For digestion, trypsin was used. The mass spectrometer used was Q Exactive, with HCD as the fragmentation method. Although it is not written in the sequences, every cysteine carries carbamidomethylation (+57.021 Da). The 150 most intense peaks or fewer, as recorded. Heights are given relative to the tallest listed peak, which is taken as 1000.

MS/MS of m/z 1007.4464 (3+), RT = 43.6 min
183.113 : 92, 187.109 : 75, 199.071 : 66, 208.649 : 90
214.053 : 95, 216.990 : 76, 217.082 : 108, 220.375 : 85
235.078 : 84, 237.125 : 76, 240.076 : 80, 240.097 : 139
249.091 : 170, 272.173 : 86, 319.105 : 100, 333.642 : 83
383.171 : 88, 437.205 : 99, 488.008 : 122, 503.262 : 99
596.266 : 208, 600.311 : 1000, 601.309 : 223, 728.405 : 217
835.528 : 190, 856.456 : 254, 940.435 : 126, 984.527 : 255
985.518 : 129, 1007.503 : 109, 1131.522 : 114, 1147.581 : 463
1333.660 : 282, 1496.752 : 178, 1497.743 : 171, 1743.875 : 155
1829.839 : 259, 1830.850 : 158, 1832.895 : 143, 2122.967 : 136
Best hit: VTM[Oxidation]TCSASSSVSYM[Oxidation]YWYQQKPGSSPR
Estimated confidence: 90%
Modifications: oxidation on M3 and oxidation on M14; Elemental formula: C129H194N34O44S3; Theoretical neutral mass: 3019.3150 Da; Measured neutral mass: 3019.317 Da; Order not shown by the fragments: V1-M14, G22-S24, P25-R26
Fragment annotation: 183.113 b2-H2O, 187.109 internal SV, 249.091 internal TM[Oxidation], 272.173 y2, 319.105 internal CSA, 437.205 internal SVSY, 503.262 y5, 600.311 y6, 601.309 y6 isotope, 728.405 y7, 856.456 y8, 984.527 y9, 1147.581 y10, 1333.660 y11, 1496.752 y12, 1497.743 y12 isotope